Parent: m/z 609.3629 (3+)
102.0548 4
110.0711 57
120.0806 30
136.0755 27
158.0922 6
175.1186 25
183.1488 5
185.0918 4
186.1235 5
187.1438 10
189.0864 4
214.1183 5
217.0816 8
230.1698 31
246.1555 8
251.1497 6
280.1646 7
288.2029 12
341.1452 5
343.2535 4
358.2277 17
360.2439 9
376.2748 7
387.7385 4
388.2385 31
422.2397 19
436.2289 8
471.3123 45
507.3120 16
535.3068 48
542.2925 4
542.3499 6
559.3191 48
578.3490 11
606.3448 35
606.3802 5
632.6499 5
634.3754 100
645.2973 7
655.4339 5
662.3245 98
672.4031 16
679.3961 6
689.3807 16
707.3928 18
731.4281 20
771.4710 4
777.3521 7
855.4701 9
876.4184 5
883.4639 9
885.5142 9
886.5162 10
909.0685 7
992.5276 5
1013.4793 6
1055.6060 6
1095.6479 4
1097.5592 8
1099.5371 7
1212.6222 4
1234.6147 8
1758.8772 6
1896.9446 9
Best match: (tmt)-QIYPPINVLPSLSR (99%)
Molecular formula: C82[13C]4H141N20[15N]O22
Error: +0.2 ppm
Backbone bonds with an ion: 9 of 13
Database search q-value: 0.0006
Annotated peaks:
Y immonium: 136.0755
y1-NH3: 158.0922
y1: 175.1186
cleaved tag: 230.1698
y5++: 280.1646
b1: 358.2277
int PPIN: 422.2397
b2: 471.3123
y5-NH3: 542.2925
y5: 559.3191
a3: 606.3802
b3: 634.3754
y6: 672.4031
b4: 731.4281
y7: 771.4710
y8: 885.5142
y8 M+1: 886.5162
b7: 1055.6060
y10: 1095.6479

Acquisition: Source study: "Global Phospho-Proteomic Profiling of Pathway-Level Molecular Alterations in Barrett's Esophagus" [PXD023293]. organism=Homo sapiens. Conditions of this sample: material: esophageal biopsy; multiplexed: Barrett's esophagus, paired adjacent normal and non-Barrett's control biopsies. Proteolysis was carried out with trypsin. MS/MS acquired on Q Exactive HF-X. Fragment m/z values are singly charged equivalents where a charge could be assigned, and as recorded otherwise.